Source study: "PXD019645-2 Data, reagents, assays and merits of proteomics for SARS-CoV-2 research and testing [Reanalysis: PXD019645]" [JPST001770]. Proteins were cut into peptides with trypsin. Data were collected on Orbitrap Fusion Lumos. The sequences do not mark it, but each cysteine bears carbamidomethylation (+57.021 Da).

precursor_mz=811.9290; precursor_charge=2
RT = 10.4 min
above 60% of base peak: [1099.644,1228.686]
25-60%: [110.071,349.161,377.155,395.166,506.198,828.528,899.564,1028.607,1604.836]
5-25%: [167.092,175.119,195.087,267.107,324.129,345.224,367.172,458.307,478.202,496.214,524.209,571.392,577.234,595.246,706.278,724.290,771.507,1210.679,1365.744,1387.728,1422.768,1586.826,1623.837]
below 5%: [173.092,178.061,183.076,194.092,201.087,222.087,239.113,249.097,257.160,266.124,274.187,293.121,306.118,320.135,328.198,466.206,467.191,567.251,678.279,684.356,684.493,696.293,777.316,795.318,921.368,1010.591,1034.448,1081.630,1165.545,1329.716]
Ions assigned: 175.12 (y1 +R) | 274.19 (y2 +V) | 345.22 (y3 +A) | 458.31 (y4 +L) | 571.39 (y5 +L) | 771.51 (y7 +SL) | 828.53 (y8 +G) | 899.56 (y9 +A) | 1028.61 (y10 +E) | 1099.64 (y11 +A) | 1228.69 (y12 +E) | 1365.74 (y13 +H) | 1422.77 (y14 +G) | 201.09 (b2 +EA) | 395.17 (b4 +GH) | 524.21 (b5 +E) | 595.25 (b6 +A) | 724.29 (b7 +E) | 795.32 (b8 +A) | 1165.55 (b12) | 257.16 (y2-NH3) | 328.20 (y3-NH3) | 1010.59 (y10-H2O) | 1081.63 (y11-H2O) | 1210.68 (y12-H2O) | 183.08 (b2-H2O) | 377.16 (b4-H2O) | 506.20 (b5-H2O) | 577.23 (b6-H2O) | 706.28 (b7-H2O) | 777.32 (b8-H2O) | 921.37 (b10-H2O) | 1034.45 (b11-H2O) | 173.09 (a2) | 367.17 (a4) | 496.21 (a5) | 567.25 (a6) | 696.29 (a7) | 167.09 (int(GH-CO)) | 195.09 (int(GH)) | 239.11 (int(HE-CO)) | 249.10 (int(HE-H2O)) | 266.12 (int(AGH)) | 267.11 (int(HE)) | 306.12 (int(GHE-H2O)) | 324.13 (int(GHE)) | 110.07 (imm H)
Proposed peptides: {"EAGHEAEAGSLLLAVR": "99%"}
Elemental formula: C69H115N21O24; Share of listed intensity explained: 83%; Backbone bonds with an ion: 13 of 15; Observed mass: 1621.843 Da